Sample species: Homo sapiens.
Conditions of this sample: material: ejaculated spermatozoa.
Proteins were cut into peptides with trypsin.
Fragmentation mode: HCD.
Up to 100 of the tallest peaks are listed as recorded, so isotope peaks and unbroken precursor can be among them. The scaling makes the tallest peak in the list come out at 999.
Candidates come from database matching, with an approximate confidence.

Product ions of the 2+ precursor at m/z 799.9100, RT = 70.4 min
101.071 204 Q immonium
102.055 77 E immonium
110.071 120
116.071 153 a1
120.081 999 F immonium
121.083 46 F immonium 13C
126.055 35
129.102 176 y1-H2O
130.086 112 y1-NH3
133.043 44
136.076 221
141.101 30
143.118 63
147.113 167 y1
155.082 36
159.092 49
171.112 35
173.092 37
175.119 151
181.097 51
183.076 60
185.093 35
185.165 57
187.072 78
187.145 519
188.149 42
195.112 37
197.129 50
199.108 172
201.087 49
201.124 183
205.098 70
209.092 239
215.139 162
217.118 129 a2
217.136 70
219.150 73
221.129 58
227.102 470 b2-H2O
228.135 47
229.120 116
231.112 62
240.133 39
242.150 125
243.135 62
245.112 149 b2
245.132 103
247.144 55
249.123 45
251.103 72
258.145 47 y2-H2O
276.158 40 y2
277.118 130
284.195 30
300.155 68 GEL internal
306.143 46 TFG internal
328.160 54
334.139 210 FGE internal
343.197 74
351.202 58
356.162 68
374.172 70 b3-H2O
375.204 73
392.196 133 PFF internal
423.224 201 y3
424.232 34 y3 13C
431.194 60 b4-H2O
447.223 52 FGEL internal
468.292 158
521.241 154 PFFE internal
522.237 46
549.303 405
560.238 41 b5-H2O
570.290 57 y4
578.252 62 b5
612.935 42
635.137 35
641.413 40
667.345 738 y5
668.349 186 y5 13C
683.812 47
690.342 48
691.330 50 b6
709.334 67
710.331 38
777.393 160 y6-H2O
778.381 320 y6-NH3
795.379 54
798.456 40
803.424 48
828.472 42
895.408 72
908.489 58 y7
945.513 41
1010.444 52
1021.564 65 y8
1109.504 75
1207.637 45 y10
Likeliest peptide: [Acetyl]-TTFGELIQPFFEK
Certainty: confident
Not ruled out: n/a
Modified residues: acetylation on the N-terminus | Monoisotopic mass: 1597.8028 Da | Cleavages seen: 9 of 12 | Protein's organism: Homo sapiens | Measured neutral mass: 1597.805 Da | Order taken from the database: T1-T2, G4-E5, I7-Q8